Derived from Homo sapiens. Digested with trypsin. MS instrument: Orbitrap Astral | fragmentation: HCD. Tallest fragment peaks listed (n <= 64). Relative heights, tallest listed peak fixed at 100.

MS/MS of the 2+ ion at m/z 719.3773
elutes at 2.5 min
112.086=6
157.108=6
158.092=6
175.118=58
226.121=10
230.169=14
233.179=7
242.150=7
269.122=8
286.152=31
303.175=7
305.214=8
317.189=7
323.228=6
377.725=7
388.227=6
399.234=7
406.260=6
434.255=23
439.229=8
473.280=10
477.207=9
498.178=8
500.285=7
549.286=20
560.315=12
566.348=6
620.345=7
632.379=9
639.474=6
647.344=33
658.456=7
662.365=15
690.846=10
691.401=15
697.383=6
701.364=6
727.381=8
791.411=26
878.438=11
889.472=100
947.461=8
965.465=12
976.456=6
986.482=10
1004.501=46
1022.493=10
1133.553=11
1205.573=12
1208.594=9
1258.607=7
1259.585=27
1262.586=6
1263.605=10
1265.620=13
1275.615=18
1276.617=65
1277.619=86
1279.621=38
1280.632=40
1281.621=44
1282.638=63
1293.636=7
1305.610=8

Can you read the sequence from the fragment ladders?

Precursor m/z 719.3773 at 2+ works out to 1436.740 Da neutral mass.

y series from the C-terminal end, starting value H2O + H+ (19.018):
y1 175.118: +156.100 = R
y2 303.175: +128.057 = Q
y4 473.280: +170.105 = a gap, perhaps A + V, or G + L/I
y5 560.315: +87.035 = S
y6 647.344: +87.029 = S
y8 889.472: +242.128 = a gap, perhaps E + L/I
y9 1004.501: +115.029 = D
Remaining mass between the last y ion and MH+: 433.25 = E with the terminal +304.21

b ladder (N-terminus first), start = proton (1.007):
b1 434.255: +433.248 = E with the terminal +304.21
b2 549.286: +115.031 = D
b3 662.365: +113.079 = L/I
b4 791.411: +129.046 = E
b5 878.438: +87.027 = S
b6 965.465: +87.027 = S
b7 1022.493: +57.028 = G
From the final b ion to the whole peptide (MH+ minus water): 397.24 = residues left unassigned

Between the cleavages of b 1022.493 and y 303.175, by the precursor mass: 113.09 = L/I

Answer: the peptide is (+304.21)-EDLESSGLQR, with calculated mass 1436.743 Da. The mass differences alone cannot distinguish L from I.

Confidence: confident
Ions assigned: immonium R-17 at 112.086, y1-18 at 157.108, y1-17 at 158.092, y1 at 175.118, int(LQ) at 242.150, y2-17 at 286.152, y2 at 303.175, cleaved tag at 305.214, y3-17 at 399.234, a1 at 406.260, b1 at 434.255, y4 at 473.280, b2 at 549.286, y5 at 560.315, y6 at 647.344, b3 at 662.365, b4 at 791.411, b5 at 878.438, y8 at 889.472, b6-18 at 947.461, b6 at 965.465, y9-18 at 986.482, y9 at 1004.501, b7 at 1022.493